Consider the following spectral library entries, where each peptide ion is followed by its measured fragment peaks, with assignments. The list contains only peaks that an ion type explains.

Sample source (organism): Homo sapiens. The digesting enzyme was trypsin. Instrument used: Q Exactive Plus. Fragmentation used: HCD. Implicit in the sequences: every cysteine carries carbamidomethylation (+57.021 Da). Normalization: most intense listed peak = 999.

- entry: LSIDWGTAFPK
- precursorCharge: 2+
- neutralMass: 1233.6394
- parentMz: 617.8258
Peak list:
120.081 / 999 [imm(F)]
129.102 / 736 [y1-H2O]
130.086 / 266 [y1-NH3]
147.113 / 475 [y1]
159.092 / 237 [imm(W)]
173.129 / 576 [a2]
183.113 / 135 [b2-H2O]
201.123 / 625 [b2]
226.154 / 106 [y2-H2O]
244.165 / 642 [y2]
296.195 / 86 [b3-H2O]
316.150 / 122 [int. SID]
391.233 / 195 [y3]
620.342 / 272 [y6]
806.411 / 201 [y7]
921.449 / 378 [y8]
1034.517 / 124 [y9]
Confidence: 99%